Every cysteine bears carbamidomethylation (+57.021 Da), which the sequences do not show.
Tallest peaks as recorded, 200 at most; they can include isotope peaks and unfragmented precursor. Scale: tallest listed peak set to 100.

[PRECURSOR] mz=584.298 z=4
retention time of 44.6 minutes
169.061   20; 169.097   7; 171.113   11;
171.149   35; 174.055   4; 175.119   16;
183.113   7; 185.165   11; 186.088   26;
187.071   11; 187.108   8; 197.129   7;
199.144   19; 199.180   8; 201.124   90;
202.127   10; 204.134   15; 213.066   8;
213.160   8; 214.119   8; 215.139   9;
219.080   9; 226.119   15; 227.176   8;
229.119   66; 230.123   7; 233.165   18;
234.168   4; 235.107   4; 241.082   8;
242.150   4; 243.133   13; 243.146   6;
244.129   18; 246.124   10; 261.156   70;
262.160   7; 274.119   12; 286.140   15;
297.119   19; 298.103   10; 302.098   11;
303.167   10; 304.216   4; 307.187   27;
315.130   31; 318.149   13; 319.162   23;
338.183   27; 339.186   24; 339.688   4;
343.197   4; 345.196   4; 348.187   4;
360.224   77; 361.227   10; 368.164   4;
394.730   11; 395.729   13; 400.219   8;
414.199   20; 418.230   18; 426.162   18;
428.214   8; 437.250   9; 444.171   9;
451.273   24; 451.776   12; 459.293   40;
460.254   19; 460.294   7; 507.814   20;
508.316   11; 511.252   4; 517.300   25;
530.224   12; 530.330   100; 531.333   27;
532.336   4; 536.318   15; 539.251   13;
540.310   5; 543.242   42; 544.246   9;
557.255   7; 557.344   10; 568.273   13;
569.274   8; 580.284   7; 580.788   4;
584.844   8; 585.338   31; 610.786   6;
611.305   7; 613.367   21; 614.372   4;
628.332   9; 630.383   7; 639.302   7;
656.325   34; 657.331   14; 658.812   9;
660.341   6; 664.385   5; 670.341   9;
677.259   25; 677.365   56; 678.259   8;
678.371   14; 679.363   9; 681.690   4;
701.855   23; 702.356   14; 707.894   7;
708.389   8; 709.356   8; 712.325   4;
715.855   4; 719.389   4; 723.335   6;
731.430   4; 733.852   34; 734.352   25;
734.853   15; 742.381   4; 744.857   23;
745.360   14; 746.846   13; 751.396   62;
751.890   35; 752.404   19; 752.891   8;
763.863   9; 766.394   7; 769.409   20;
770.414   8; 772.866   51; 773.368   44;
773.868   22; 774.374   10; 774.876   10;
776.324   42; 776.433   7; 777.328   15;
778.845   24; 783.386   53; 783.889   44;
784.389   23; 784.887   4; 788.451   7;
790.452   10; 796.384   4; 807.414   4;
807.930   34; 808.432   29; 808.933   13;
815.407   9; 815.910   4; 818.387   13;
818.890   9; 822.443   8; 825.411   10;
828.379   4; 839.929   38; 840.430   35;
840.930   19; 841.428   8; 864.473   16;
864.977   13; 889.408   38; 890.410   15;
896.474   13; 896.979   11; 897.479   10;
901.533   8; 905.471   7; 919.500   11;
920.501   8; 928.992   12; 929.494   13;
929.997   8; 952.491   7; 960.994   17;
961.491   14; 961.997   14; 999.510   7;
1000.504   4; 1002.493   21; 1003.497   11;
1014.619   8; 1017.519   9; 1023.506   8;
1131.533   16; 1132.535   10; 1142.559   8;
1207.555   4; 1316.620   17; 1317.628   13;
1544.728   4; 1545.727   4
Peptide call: VEGQELLVM(ox)REEDIM(ox)AVVNK, confident, 99%
Theoretical neutral mass: 2333.1607 Da | Cleavages seen: 15 of 19 | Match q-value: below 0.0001 | Organism: Cupriavidus necator | Observed mass: 2333.163 Da | Order not fixed by the main ion series: V1-E2, R10-E12, N19-K20
Ions assigned: int(EG-H2O) (169.061); int(AV) (171.113); int(VV-CO) (171.149); int(LV-CO) (185.165); int(GQ) (186.088); int(EG) (187.071); int(VV) (199.144); int(LL-CO) (199.180); a2 (201.124); a2 13C (202.127); int(LV) (213.160); int(VN) (214.119); int(EL-CO) (215.139); int(M(ox)A) (219.080); int(LL) (227.176); b2 (229.119); b2 13C (230.123); int(EL) (243.133); y2-H2O (243.146); y2-NH3 (244.129); y2 (261.156); y2 13C (262.160); b3 (286.140); int(EGQ-H2O) (297.119); int(EGQ) (315.130); int(M(ox)AV) (318.149); y3-NH3 (343.197); y3 (360.224); y3 13C (361.227); y7++ (395.729); b4 (414.199); int(GQEL) (428.214); int(EGQE) (444.171); y4 (459.293); y4 13C (460.294); int(REED) (530.224); y5 (530.330); y5 13C (531.333); y5 13C2 (532.336); b5 (543.242); b5 13C (544.246); y6-CH4SO (613.367); y6-CH4SO 13C (614.372); a6 (628.332); b6-NH3 (639.302); b6 (656.325); b6 13C (657.331); y11++ (660.341); y6 (677.365); y6 13C (678.371); y12-CH4SO++ (701.855); y12-CH4SO++ 13C (702.356); y12++ (733.852); y12++ 13C (734.352); y12++ 13C2 (734.853); b7-H2O (751.396); b7-H2O 13C (752.404); b13-H2O++ (763.863); b7 (769.409); b7 13C (770.414); b13++ (772.866); b13++ 13C (773.368); b13++ 13C2 (773.868); b13++ 13C3 (774.374); y13++ (783.386); y13++ 13C (783.889); y13++ 13C2 (784.389); y13++ 13C3 (784.887); y7 (790.452); y14-CH4SO++ (807.930); y14-CH4SO++ 13C (808.432); y14-CH4SO++ 13C2 (808.933); y14++ (839.929); y14++ 13C (840.430); y14++ 13C2 (840.930); y14++ 13C3 (841.428); y15-CH4SO++ (864.473); y15-CH4SO++ 13C (864.977); y15++ (896.474); y15++ 13C (896.979); y15++ 13C2 (897.479); y8 (905.471); y16-CH4SO++ (928.992); y16-CH4SO++ 13C (929.494); y16-CH4SO++ 13C2 (929.997); y16++ (960.994); y16++ 13C (961.491); y16++ 13C2 (961.997); b13 (1544.728); b13 13C (1545.727)
Probably co-isolated: GHRPGLAVILVGEDPASQVYVR, charge 4, m/z 584.07; its peaks: y1 (175.119); y3 (437.250); y4 (536.318); b8 (788.451); y7 (822.443); b9 (901.533); y8 (919.500); b10 (1014.619)

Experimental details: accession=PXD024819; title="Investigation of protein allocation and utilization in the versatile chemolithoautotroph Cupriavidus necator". The sample was obtained from Cupriavidus necator H16. The proteins underwent trypsin digestion. Recorded with HCD fragmentation (instrument: Q Exactive HF).